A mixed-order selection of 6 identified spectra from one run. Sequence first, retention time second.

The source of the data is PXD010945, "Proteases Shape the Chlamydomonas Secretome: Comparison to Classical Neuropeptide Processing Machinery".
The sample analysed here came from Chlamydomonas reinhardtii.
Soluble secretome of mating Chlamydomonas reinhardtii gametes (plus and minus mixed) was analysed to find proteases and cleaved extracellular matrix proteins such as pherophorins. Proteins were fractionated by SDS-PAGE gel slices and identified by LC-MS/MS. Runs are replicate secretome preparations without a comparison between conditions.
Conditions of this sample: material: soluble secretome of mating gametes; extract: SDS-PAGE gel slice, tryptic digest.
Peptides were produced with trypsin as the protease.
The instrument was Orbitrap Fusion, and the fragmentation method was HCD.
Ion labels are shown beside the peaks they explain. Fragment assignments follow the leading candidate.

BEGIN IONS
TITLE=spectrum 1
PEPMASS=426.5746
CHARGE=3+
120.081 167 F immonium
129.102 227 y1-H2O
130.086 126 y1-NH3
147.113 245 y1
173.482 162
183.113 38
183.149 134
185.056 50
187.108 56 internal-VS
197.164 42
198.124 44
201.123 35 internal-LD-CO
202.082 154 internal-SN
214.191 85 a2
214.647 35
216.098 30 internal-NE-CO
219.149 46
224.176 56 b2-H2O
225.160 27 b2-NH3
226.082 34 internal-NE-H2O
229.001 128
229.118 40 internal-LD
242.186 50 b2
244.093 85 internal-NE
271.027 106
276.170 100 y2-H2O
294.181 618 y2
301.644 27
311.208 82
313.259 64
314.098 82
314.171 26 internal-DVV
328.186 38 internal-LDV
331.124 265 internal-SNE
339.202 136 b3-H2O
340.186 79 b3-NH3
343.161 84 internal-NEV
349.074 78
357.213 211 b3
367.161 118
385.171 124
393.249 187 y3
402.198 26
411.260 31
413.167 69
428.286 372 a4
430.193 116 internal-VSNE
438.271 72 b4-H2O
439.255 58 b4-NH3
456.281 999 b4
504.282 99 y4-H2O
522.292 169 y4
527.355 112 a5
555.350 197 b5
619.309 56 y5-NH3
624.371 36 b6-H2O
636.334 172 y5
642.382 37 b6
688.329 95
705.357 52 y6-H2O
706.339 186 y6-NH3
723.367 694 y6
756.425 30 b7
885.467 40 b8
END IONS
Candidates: {"KLDVVSNEVFK": "99%"}
Recorded at 67.7 min

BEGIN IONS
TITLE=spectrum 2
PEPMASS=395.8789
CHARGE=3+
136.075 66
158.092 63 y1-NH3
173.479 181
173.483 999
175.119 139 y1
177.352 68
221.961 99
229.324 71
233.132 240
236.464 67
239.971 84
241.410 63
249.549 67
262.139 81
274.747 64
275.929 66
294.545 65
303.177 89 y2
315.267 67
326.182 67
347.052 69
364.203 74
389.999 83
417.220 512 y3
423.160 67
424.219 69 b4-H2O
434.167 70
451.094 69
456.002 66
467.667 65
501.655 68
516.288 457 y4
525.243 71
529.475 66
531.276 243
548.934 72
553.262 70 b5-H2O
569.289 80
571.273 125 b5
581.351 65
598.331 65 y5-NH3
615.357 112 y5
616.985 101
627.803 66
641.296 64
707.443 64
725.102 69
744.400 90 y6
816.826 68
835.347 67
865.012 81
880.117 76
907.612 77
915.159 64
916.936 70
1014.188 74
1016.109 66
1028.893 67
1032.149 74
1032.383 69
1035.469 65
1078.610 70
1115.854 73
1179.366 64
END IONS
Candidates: {"EKSPEVVNQR": "99%"}
Recorded at 19.0 min

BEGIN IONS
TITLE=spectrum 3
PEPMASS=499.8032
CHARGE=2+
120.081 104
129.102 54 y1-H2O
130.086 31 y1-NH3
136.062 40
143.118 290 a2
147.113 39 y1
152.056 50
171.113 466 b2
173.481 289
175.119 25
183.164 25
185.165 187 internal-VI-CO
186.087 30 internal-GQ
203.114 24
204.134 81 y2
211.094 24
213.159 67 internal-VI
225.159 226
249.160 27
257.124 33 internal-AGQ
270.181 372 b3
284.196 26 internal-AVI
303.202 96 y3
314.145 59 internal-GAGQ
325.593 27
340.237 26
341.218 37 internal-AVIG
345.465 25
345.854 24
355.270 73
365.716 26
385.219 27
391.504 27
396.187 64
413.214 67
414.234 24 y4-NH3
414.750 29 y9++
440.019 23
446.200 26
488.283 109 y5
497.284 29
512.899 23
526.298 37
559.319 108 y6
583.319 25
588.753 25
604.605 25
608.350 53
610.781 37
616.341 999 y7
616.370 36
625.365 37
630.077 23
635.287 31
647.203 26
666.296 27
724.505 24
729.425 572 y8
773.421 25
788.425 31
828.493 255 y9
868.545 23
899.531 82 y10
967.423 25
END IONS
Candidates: {"VAVIGAGQVGK": "99%"}
Recorded at 47.7 min

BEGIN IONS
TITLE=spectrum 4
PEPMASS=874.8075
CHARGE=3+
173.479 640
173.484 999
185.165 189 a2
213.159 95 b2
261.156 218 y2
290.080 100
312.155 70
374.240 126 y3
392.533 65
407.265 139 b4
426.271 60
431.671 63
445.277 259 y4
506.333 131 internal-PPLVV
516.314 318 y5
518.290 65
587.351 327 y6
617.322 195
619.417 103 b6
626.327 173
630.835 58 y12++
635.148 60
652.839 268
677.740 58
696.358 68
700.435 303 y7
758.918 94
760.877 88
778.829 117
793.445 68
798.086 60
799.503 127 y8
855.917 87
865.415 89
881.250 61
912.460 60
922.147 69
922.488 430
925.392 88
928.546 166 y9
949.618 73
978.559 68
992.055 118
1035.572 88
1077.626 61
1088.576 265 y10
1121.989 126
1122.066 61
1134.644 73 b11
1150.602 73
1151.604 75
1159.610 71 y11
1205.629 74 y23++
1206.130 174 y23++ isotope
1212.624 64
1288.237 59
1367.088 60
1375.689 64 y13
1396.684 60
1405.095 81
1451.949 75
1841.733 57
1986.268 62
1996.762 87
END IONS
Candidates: {"LVPPLVVTDAEIDTAC[+57.0215]EVLAAALNK": "98%"}
Recorded at 134.4 min

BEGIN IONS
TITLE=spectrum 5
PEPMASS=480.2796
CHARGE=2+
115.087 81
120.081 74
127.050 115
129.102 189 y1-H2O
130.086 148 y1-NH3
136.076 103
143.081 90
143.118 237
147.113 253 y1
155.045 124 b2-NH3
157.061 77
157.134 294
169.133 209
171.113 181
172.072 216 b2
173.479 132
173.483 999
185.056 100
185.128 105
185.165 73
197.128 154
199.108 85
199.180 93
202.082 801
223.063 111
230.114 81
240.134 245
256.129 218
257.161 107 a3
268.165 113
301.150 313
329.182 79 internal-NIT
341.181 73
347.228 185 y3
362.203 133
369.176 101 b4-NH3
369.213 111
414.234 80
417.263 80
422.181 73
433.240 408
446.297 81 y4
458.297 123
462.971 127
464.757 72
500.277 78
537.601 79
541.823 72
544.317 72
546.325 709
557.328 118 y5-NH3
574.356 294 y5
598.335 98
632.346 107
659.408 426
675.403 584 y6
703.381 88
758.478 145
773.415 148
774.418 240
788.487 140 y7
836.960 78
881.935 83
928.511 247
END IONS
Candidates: {"GNITQVTVK": "99%"}
Recorded at 41.8 min

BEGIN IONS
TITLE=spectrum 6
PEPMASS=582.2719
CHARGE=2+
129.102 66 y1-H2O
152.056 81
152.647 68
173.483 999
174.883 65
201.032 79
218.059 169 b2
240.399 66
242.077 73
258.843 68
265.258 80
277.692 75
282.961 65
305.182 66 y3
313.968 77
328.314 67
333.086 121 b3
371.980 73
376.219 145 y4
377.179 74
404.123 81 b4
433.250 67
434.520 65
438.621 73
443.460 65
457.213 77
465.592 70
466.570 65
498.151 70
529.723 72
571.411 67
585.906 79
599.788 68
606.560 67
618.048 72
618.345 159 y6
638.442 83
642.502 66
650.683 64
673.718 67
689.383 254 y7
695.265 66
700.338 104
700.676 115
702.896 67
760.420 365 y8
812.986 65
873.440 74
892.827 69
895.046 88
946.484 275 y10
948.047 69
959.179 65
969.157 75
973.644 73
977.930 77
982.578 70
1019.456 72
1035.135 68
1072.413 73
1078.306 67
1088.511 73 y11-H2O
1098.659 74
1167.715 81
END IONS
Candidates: {"GC[+57.0215]DAAAIEAASK": "99%"}
Recorded at 38.3 min